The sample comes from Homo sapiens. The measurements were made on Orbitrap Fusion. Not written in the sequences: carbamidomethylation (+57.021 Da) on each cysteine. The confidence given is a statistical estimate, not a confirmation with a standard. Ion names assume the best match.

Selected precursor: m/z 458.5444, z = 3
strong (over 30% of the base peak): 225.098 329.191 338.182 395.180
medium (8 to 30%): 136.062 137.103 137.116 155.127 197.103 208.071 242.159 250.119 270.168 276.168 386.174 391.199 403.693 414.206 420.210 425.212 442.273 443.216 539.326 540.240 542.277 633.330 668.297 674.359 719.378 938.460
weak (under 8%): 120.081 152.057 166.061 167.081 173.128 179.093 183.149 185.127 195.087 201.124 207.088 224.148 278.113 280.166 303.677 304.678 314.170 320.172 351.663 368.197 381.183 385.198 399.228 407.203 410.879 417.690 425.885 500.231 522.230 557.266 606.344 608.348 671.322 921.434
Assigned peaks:
mz,ion
155.127,y1 +K(+8)
242.159,y2 +S
329.191,y3 +S
442.273,y4 +L
539.326,y5 +P
270.168,y5++
225.098,b2 +SH
338.182,b3 +I
425.212,b4 +S
540.240,b5 +D
668.297,b6 +Q
137.116,y1-H2O
224.148,y2-H2O
608.348,y6-H3PO4
304.678,y6-H3PO4++
938.460,y9-H3PO4
207.088,b2-H2O
320.172,b3-H2O
407.203,b4-H2O
522.230,b5-H2O
197.103,a2
425.885,precursor-H3PO4+++
173.128,internal IS-CO
201.124,internal IS
Potential peptides:
* SHISDQS(ph)PLSSK(+8): 0.99
Chemical formula: C47[13C]6H89N14[15N]2O24P
Monoisotopic mass: 1372.6115 Da
Error: -0.1 ppm
Share of listed intensity explained: 54%
Protein match: Lamina-associated polypeptide 2, isoform alpha (TMPO, P42166)
Organism: Homo sapiens
Residues the ladder does not order: S1-H2